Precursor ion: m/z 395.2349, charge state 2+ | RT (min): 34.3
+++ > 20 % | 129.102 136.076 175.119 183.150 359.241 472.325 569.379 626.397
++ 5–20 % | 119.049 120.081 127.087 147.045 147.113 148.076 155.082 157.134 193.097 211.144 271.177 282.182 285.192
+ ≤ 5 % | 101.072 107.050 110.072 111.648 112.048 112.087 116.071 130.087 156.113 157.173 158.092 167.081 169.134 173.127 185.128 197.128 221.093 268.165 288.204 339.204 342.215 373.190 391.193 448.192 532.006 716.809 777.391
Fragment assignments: imm. R-NH3 at 112.087 | internal GP-CO at 127.087 | imm. Y at 136.076 | internal GP at 155.082 | internal IA-CO at 157.134 | y1-NH3 at 158.092 | y1 at 175.119 | internal PI-CO at 183.150 | internal IA at 185.128 | a2 at 193.097 | internal PI at 211.144 | b2 at 221.093 | internal GPI at 268.165 | y2-NH3 at 271.177 | internal PIA at 282.182 | y5++ at 285.192 | y2 at 288.204 | internal GPIA at 339.204 | y3-NH3 at 342.215 | y3 at 359.241 | y4 at 472.325 | y5 at 569.379 | y6 at 626.397
Likeliest peptide: YGPIAIR, confident, 99%
Modified residues: none
Chemical formula: C37H60N10O9
Theoretical neutral mass: 788.4545 Da
Error: +1.0 ppm
Explained intensity: 78%
Backbone bonds with an ion: 6 of 6
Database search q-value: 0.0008
Protein match: Iron-containing alcohol dehydrogenase (TPE_1963, S5ZP92)
Order taken from the database: none

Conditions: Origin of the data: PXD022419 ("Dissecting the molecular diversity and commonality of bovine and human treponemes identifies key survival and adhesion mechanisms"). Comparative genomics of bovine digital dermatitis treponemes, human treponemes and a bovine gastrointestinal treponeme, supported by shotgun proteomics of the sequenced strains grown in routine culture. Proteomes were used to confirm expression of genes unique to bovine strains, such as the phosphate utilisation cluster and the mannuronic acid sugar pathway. The sample: organism: Treponema pedis; material: cell pellet. Enzymatic digestion was performed using trypsin. Source instrument: Q Exactive.